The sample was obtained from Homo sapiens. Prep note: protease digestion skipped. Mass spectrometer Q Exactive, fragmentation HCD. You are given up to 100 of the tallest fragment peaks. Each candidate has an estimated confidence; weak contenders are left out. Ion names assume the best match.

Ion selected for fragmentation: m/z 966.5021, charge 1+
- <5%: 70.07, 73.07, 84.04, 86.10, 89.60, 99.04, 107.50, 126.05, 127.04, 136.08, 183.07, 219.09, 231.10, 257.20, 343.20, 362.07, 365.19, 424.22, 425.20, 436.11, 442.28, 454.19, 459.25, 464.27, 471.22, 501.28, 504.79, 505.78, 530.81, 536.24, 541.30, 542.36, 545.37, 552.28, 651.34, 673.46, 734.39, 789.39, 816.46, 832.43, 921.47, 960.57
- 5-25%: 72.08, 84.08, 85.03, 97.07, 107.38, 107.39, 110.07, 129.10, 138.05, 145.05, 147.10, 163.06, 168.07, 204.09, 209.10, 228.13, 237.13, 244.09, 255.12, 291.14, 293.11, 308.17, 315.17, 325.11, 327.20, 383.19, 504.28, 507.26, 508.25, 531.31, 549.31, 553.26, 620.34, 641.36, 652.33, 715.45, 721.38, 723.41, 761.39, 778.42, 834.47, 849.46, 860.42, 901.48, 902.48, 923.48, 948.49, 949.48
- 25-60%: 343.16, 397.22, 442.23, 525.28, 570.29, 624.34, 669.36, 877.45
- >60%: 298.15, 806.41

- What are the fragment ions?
  298.15 y_3 +HAA
397.22 y_4 +V
525.28 y_5 +Q
624.34 y_6 +V
723.41 y_7 +V
244.09 b_2 +NE
343.16 b_3 +V
442.23 b_4 +V
570.29 b_5 +Q
669.36 b_6 +V
806.41 b_7 +H
877.45 b_8 +A
508.25 y_5-NH3
424.22 b_4-H2O
425.20 b_4-NH3
552.28 b_5-H2O
553.26 b_5-NH3
651.34 b_6-H2O
652.33 b_6-NH3
789.39 b_7-NH3
860.42 b_8-NH3
315.17 a_3
641.36 a_6
778.42 a_7
849.46 a_8
948.49 prec-H2O
949.48 prec-NH3
209.10 internal HA
228.13 internal VQ
237.13 internal VH
308.17 internal VHA
327.20 internal VVQ
365.19 internal QVH
72.08 imm V
84.04 imm E-H2O
110.07 imm H

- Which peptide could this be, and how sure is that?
  NEVVQVHAA
ID confidence: 99%